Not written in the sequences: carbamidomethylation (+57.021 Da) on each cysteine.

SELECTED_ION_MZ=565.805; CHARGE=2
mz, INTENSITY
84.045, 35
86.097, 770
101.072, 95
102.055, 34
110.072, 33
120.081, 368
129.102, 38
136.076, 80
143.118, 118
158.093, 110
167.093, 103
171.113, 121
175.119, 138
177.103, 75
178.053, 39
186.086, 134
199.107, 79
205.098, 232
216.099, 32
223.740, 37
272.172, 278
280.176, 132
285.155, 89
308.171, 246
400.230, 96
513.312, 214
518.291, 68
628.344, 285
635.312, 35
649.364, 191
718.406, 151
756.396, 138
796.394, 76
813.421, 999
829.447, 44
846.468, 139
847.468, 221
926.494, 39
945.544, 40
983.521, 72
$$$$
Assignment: FGIGQDIQPR
Chance of being right: 90%
Not ruled out: n/a
Calculated mass: 1129.5880 Da
Explained intensity: 71%
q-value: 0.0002
Specificity: one end was not made by the enzyme
Fragment assignments:
175.12 → y1
272.17 → y2
400.23 → y3
513.31 → y4
628.34 → y5
756.40 → y6
813.42 → y7
926.49 → y8
983.52 → y9
205.10 → b2
158.09 → y1-17
796.39 → y7-17
177.10 → a2
143.12 → GI-28 internal
171.11 → GI internal
186.09 → GQ internal
84.05 → immonium Q-17
86.10 → immonium L/I
101.07 → immonium Q
120.08 → immonium F

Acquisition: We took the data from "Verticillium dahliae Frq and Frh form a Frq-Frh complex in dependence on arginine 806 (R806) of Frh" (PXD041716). Sample: Verticillium dahliae JR2. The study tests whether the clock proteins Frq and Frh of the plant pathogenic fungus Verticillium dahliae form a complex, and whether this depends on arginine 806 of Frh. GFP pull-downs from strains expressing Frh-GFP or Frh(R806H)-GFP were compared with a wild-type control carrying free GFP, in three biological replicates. Cleaved with trypsin. Run on Q Exactive HF. Charge deconvolution was applied to those fragments whose charge was readable.